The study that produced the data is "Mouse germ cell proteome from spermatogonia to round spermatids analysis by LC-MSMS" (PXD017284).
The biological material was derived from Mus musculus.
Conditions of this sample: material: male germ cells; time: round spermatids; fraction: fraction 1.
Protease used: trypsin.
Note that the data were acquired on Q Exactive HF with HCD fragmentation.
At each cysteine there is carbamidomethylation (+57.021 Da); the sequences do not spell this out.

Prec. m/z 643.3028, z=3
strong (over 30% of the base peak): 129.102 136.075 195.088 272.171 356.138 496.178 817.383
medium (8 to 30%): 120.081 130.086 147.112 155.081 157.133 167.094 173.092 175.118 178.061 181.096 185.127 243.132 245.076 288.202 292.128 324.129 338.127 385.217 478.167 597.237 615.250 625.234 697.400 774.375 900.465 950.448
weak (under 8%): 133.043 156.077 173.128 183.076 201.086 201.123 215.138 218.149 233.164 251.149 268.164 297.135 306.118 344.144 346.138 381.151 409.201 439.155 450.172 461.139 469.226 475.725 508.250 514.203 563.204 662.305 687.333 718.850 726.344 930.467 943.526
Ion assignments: y1 (147.11), y2 (218.15), y6 (726.34), y8 (950.45), y8^2+ (475.73), y11^2+ (662.31), y12^2+ (718.85), b2 (201.09), y1-H2O (129.10), y1-NH3 (130.09), y2-NH3 (201.12), y13-NH3^2+ (774.38), b2-H2O (183.08), b3-H2O (346.14), a2 (173.09), internal ENH (381.15), immonium Y (136.08)
Sequence: EAYQIEMISHQENHAK, 0.90
Mods: none; Calculated mass: 1926.8894 Da; Error: -1.5 ppm; Intensity explained: 31%; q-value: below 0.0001; Protein match: Coiled-coil domain-containing protein 18 (Ccdc18, Q640L5); Residues: 1223-1238; Order not fixed by the main ion series: E1-A2, Y3-Q4, E6-I8, S9-H10, Q11-H14